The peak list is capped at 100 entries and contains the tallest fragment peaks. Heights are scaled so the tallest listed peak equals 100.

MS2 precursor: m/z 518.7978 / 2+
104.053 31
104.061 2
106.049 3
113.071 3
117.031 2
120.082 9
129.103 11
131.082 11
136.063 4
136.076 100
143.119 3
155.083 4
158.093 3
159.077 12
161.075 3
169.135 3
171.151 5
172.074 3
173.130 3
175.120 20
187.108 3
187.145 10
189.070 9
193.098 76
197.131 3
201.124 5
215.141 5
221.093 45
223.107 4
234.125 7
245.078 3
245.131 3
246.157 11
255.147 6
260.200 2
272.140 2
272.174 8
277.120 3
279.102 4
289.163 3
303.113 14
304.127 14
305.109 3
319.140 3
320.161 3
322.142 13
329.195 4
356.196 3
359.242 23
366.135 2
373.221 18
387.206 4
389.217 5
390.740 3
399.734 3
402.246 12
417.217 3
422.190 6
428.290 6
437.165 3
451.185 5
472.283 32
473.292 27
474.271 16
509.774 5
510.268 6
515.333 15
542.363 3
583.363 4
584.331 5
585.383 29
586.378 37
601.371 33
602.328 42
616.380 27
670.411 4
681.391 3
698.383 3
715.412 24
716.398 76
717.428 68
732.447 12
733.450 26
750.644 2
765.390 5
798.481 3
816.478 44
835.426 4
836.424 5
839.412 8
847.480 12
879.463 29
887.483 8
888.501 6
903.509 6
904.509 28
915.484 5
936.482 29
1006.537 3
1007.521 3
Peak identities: 175.120 y(1), 289.163 y(2), 402.246 y(3), 515.333 y(4), 616.380 y(5), 717.428 y(6), 221.093 b(2), 320.161 b(3), 158.093 y(1)-NH3, 272.140 y(2)-NH3, 798.481 y(7)-H2O, 193.098 a(2), 136.076 Imm-Y
Assignment: GYVTTLLNR
Assignment confidence: high, 99%
Next best: none close
PTMs: none; Elemental formula: C46H77N13O14; Monoisotopic mass: 1035.5713 Da; Precursor error: +9.4 ppm; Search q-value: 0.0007; Residues whose order the peaks leave open: G1-Y2
Probable second peptide in the scan: MGNFLVTPR, 2+, precursor 517.78. Ions: 189.070 b(2), 272.174 y(2), 303.113 b(3), 373.221 y(3), 732.447 y(6), 903.509 y(8)

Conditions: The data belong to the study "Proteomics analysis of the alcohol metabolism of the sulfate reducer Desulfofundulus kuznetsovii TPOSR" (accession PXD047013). Origin (species): Desulfofundulus sp. TPOSR. The proteins had been digested by trypsin. The measurements used Orbitrap Exploris 480 as the mass spectrometer and HCD for fragmentation.